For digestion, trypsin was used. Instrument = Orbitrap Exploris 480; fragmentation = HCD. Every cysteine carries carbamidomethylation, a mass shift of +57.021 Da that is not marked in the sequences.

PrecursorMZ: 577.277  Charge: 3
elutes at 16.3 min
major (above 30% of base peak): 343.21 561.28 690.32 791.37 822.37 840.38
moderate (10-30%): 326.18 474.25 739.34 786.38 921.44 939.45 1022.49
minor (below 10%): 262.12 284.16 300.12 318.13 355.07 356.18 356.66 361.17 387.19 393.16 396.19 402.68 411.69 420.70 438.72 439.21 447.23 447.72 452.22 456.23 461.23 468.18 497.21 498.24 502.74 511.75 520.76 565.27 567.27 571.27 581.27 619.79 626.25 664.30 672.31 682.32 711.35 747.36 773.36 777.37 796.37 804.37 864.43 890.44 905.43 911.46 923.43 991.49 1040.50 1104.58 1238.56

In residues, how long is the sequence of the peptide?
17 residues.

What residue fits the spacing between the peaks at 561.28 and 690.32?
Gap 129.04: glutamate (E), residue mass 129.04.

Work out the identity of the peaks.
300.12 [int TES-H2O] | 318.13 [int TES] | 326.18 [y3-NH3] | 343.21 [y3] | 361.17 [b8-H2O^2] | 387.19 [y7-H2O^2] | 396.19 [y7^2] | 411.69 [b9-H2O^2] | 420.70 [b9^2] | 461.23 [b10-H2O^2] | 474.25 [y4] | 497.21 [b6] | 511.75 [b11-H2O^2] | 520.76 [b11^2] | 561.28 [y5] | 571.27 [precursor-H2O^3] | 619.79 [b13-H2O^2] | 626.25 [b7] | 672.31 [y6-H2O] | 690.32 [y6] | 711.35 [a8] | 739.34 [b8] | 773.36 [y7-H2O] | 777.37 [y15-H2O^2] | 786.38 [y15^2] | 791.37 [y7] | 822.37 [b9-H2O] | 840.38 [b9] | 890.44 [y8] | 911.46 [a10] | 921.44 [b10-H2O] | 939.45 [b10] | 991.49 [y9] | 1022.49 [b11-H2O] | 1040.50 [b11] | 1238.56 [b13-H2O]

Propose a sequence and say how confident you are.
GTGGSHELTVTESMPAR (confidence 99%)

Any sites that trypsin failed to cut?
No site was missed.

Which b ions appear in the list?
b6, b7, b8, b9, b10 and b11.

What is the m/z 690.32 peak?
Identity of m/z 690.32: y6 - the last 6 residues (ESMPAR), charge 1+.

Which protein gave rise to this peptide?
Heat shock protein 70 family protein (MXAN_5323, Q1D1K0), residues 594 to 610.